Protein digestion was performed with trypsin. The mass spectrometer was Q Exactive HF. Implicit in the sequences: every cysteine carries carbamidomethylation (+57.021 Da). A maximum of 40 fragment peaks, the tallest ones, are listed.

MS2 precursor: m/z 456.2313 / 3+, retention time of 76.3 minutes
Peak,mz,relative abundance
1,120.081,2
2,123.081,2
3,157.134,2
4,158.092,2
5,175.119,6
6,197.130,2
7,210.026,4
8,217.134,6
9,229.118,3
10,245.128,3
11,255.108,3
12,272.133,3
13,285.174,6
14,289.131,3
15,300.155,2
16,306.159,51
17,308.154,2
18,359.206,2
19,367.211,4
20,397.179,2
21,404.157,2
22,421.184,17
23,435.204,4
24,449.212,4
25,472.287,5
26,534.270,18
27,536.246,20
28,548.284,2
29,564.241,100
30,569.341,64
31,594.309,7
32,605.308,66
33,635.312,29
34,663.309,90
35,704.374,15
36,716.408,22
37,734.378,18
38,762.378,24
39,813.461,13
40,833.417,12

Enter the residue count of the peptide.
Number of residues: 11.

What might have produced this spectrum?
#1 DRYEVVALDMR 99%

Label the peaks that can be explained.
175.119 (y1); 306.159 (y2); 421.184 (y3); 534.270 (y4); 605.308 (y5); 704.374 (y6); 548.284 (y9++); 272.133 (b2); 435.204 (b3); 564.241 (b4); 663.309 (b5); 762.378 (b6); 833.417 (b7); 158.092 (y1-NH3); 289.131 (y2-NH3); 404.157 (y3-NH3); 255.108 (b2-NH3); 536.246 (a4); 635.312 (a5); 734.378 (a6); 229.118 (int(EV)); 300.155 (int(ALD)); 449.212 (int(RYE))
Likely also present: VPFPLSPR [z=2] - 197.130 (b2); 359.206 (y3); 472.287 (y4); 569.341 (y5); 716.408 (y6); 813.461 (y7)